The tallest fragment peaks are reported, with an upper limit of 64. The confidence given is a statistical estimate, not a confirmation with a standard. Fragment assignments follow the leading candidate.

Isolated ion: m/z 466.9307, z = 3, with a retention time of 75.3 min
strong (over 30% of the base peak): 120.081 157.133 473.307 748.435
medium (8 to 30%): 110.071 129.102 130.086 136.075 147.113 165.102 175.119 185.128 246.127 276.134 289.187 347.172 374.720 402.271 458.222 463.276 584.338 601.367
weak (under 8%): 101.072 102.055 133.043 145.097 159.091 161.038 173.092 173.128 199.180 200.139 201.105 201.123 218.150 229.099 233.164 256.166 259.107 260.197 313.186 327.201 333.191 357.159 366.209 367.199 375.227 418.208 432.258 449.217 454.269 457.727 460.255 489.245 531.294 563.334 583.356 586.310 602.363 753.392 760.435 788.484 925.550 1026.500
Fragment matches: 246.13: a2, 147.11: y1, 129.10: y1-H2O, 110.07: H immonium, 347.17: a3, 463.28: y9++, 130.09: y1-NH3, 788.48: y8, 133.04: a1, 563.33: y11++, 260.20: y2, 454.27: y9-H2O++, 1026.50: b10, 925.55: y9, 357.16: b3-H2O
Rank 1: C[Carbamidomethyl]ITVHGTSGLLIK
Probability: 0.99
Alternative assignments: n/a
PTMs: carbamidomethylation on C1
Molecular formula: C61H107N17O18S
Calculated monoisotopic mass: 1397.7701 Da
Mass error: +0.1 ppm
Protein match: Cell surface hyaluronidase (Cemip2, Q5FWI3)
Organism: Mus musculus
Probably mixed in: AIFQAIAAK, charge 2, m/z 466.78; its peaks: 185.13: b2, 218.15: y2, 289.19: y3, 402.27: y4, 460.26: b4, 473.31: y5, 531.29: b5, 601.37: y6, 748.44: y7

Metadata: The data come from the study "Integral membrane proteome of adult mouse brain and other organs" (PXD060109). The analysed material came from Mus musculus. Experimental condition: genotype: wild type; material: lung; extract: integral membrane fraction (carbonate-extracted); time: adult. The digesting enzyme was trypsin.